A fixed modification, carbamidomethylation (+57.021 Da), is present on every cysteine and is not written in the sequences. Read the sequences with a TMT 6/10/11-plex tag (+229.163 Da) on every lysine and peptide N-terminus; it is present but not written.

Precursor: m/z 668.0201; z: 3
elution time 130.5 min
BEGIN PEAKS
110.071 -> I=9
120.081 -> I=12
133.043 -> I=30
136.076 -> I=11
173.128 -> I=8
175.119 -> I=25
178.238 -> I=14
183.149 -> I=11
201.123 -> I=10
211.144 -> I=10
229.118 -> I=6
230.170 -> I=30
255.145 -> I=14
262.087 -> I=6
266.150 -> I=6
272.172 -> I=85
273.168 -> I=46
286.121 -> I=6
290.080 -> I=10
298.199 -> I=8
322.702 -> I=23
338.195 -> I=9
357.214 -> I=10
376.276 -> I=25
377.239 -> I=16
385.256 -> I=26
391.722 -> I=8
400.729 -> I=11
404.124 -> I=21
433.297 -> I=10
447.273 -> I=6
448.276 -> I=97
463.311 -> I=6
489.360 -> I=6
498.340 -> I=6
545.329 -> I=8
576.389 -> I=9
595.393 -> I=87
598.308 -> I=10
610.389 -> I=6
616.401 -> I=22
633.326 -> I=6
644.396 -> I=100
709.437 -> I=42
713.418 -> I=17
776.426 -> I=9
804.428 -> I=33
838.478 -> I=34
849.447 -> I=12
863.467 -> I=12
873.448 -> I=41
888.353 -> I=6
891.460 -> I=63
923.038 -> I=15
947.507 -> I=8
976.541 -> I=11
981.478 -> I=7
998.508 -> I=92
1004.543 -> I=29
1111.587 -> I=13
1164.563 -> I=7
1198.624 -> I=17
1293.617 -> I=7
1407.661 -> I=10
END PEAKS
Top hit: FAPVCSICENPIIPR (99%)
Mods: only the fixed ones
Elemental formula: C86[13C]4H145N22[15N]O24S2
Theoretical neutral mass: 2001.0379 Da
Matched intensity: 76%
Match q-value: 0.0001
From protein: Filamin binding LIM protein 1 (FBLIM1, A0ABI8ANN9)
Location: 411-425
Protein's organism: Felis catus
Neutral mass: 2001.038 Da
Residues the ladder does not order: none
Assignments: Imm-F (120.081), Imm-C(cam) (133.043), int. SI-CO (173.128), y1 (175.119), int. PI-CO (183.149), int. SI (201.123), int. PI (211.144), intact tag (230.170), y2-NH3 (255.145), int. CE-CO (262.087), y2 (272.172), int. CE (290.080), y5^2 (298.199), b1 (377.239), y3 (385.256), int. CEN (404.124), b2 (448.276), y4 (498.340), b3 (545.329), y5 (595.393), a4 (616.401), b4 (644.396), y6 (709.437), b5 (804.428), y7 (838.478), a6 (863.467), b6-H2O (873.448), b6 (891.460), y8-NH3 (981.478), y8 (998.508), b7 (1004.543), y9 (1111.587), y10 (1198.624), b9 (1293.617), b10 (1407.661)

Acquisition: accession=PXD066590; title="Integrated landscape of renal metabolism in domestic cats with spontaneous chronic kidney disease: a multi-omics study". Sample species: Felis catus. The protease used was trypsin. MS instrument: Orbitrap Fusion Lumos.